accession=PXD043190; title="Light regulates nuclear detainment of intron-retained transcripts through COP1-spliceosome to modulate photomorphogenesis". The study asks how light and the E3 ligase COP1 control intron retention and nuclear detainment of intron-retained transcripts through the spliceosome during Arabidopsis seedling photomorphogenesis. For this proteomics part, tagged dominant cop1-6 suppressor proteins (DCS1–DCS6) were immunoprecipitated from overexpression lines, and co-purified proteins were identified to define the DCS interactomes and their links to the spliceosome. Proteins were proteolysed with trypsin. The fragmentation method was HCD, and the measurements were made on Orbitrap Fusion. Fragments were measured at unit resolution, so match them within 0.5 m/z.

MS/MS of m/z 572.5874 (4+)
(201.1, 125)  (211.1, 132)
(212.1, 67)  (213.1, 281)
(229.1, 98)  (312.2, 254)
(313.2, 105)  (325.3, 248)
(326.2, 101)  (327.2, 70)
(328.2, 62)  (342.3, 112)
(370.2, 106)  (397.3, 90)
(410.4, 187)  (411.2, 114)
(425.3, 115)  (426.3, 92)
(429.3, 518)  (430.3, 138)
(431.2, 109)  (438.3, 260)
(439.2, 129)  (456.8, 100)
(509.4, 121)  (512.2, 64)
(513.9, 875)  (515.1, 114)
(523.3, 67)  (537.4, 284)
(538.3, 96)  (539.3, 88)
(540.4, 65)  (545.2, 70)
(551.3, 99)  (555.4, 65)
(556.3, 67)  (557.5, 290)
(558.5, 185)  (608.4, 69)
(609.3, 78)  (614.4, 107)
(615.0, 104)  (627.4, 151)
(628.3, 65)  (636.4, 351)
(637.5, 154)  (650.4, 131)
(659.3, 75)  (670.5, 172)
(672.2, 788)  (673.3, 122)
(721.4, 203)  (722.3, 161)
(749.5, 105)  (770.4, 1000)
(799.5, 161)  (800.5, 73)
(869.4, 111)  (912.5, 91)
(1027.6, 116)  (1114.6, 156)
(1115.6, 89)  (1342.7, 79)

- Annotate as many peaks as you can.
  213.1 = b(2)+, 312.2 = b(3)+, 429.3 = y(4)+, 430.3 = y(4)+ isotope, 456.8 = y(8)++, 513.9 = y(14)+++, 557.5 = y(5)+, 608.4 = a(7)+, 614.4 = y(11)++, 627.4 = y(18)+++, 636.4 = b(7)+, 637.5 = b(7)+ isotope, 659.3 = y(19)+++, 670.5 = y(6)+, 672.2 = y(12)++, 721.4 = y(13)++, 749.5 = b(8)+, 770.4 = y(14)++, 799.5 = y(7)+, 912.5 = y(8)+, 1027.6 = y(9)+, 1114.6 = y(10)+, 1115.6 = y(10)+ isotope, 1342.7 = y(12)+

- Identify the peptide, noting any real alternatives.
  1) IVVPIGGIPVDLSDLELKPQGK - high, 99%